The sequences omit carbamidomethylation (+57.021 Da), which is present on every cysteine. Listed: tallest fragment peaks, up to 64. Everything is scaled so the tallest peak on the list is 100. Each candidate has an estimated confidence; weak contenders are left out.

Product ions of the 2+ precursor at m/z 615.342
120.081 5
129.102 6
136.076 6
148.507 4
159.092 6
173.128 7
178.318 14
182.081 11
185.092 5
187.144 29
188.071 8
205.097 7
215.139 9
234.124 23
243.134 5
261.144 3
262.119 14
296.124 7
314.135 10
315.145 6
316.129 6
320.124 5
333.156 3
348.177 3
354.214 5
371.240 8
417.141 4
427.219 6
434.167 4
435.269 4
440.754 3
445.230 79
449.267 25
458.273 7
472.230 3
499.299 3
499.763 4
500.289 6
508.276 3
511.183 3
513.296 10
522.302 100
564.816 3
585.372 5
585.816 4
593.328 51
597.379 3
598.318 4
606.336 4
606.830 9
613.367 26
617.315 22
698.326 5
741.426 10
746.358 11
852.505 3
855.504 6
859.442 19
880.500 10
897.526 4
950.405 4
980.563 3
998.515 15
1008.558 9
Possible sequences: {"TLRLEQRQW": 0.99}
Mods: none
Chemical formula: C54H88N18O15
Calculated monoisotopic mass: 1228.6677 Da
Share of listed intensity explained: 39%
Cleavages seen: 8 of 8
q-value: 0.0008
Protein's organism: Homo sapiens
Identified fragments: 159.09 (immonium W) | 187.14 (a2) | 205.10 (y1) | 215.14 (b2) | 315.15 (y2-H2O) | 316.13 (y2-NH3) | 333.16 (y2) | 354.21 (b3-NH3) | 371.24 (b3) | 440.75 (b7-NH3++) | 449.27 (b7++) | 472.23 (y3-NH3) | 499.76 (y7-NH3++) | 508.28 (y7++) | 513.30 (b8++) | 564.82 (y8++) | 585.37 (a5) | 606.34 (p-H2O++) | 606.83 (p-NH3++) | 613.37 (b5) | 617.32 (y4) | 741.43 (b6) | 746.36 (y5) | 859.44 (y6) | 880.50 (b7-NH3) | 897.53 (b7) | 998.52 (y7-NH3) | 1008.56 (b8-NH3)

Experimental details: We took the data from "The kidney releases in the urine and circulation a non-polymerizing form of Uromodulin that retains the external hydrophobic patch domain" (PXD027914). The sample was taken from Homo sapiens. Sample details: method: Orbitrap Fusion Lumos, chymotrypsin digest, EThcD. Enzyme: chymotrypsin. Precursors were fragmented using HCD.